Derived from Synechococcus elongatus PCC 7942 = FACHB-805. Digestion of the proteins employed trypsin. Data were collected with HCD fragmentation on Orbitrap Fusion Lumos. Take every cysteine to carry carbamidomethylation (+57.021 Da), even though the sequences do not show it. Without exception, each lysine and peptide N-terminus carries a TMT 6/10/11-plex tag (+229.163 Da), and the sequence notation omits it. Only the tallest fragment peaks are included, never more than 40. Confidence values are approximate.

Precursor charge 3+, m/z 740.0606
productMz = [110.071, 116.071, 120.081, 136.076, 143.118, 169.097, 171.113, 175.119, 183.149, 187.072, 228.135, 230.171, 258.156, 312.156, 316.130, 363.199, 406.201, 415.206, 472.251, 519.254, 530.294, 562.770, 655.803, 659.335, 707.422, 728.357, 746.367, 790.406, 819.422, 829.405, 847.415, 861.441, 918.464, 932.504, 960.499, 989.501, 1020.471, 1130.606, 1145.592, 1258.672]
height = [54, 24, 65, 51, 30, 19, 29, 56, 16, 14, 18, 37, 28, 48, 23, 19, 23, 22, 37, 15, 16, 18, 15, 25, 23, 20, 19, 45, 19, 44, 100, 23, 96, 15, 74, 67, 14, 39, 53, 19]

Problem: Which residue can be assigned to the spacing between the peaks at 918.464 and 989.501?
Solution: They sit 71.037 apart, and that matches alanine (A) (residue mass 71.037).

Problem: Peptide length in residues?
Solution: Number of residues: 20.

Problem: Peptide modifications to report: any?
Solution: No modifications to list.

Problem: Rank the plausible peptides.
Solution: GWGESTIIGVAGAGQEISTR (0.99)

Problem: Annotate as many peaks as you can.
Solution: y(1) (175.119); y(3) (363.199); y(7) (790.406); y(8) (861.441); y(9) (918.464); y(10) (989.501); y(12) (1145.592); y(13) (1258.672); b(3) (530.294); b(4) (659.335); b(5) (746.367); b(6) (847.415); b(7) (960.499); b(9) (1130.606); y(2)-H2O (258.156); b(5)-H2O (728.357); b(6)-H2O (829.405); a(6) (819.422); a(7) (932.504); IG-CO internal (143.118); IG internal (171.113); GE internal (187.072); GVA internal (228.135); cleaved tag (230.171)

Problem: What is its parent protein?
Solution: S-(hydroxymethyl)glutathione dehydrogenase (Synpcc7942_0459, Q31R28), residues 280 to 299 (shared; other genes: 1).

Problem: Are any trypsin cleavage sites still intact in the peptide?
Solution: Missed sites: 0.

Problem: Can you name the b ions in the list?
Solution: b3, b4, b5, b6, b7 and b9.

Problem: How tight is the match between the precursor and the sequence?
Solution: The computed m/z is 740.0604; the error is therefore +0.3 ppm.